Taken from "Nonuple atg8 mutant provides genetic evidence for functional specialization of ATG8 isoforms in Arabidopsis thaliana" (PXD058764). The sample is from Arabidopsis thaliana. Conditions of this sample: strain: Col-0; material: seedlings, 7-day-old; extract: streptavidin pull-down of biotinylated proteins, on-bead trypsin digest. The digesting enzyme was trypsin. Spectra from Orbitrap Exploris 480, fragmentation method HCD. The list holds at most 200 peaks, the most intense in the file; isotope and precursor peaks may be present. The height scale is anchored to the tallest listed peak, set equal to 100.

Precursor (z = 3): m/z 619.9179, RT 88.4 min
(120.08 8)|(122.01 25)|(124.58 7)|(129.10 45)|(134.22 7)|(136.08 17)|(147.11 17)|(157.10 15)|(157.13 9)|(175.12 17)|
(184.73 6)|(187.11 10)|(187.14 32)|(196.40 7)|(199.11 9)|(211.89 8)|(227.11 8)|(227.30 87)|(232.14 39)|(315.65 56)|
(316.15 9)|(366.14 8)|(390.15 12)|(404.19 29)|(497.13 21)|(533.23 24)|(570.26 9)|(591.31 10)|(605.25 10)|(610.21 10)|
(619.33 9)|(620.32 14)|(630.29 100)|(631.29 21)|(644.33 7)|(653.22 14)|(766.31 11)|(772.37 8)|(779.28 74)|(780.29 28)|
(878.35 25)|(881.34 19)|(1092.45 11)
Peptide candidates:
1) GVSGSC[Trioxidation]NIDVVC[Methylthio]PEGDGR [85%]
PTMs: trioxidation on C6 and methylthio (MMTS) blocking on C12 | Theoretical neutral mass: 1856.7339 Da | Precursor error: -1.1 ppm | Cleavages seen: 11 of 17 | Species: Achromobacter lyticus | Neutral mass: 1856.732 Da | Order not shown by the fragments: G1-V2, S3-N7, G15-D16
What each peak is:
- a2, 129.10
- b2, 157.10
- y1, 175.12
- internal-VS, 187.11
- internal-PE-CO, 199.11
- internal-PE, 227.11
- y2, 232.14
- y6 2+, 315.65
- y6 2+ isotope, 316.15
- y7 2+, 390.15
- y4, 404.19
- y5, 533.23
- y6, 630.29
- y6 isotope, 631.29
- b7, 653.22
- b8, 766.31
- y7, 779.28
- y7 isotope, 780.29
- y8, 878.35
- b9, 881.34
- y10, 1092.45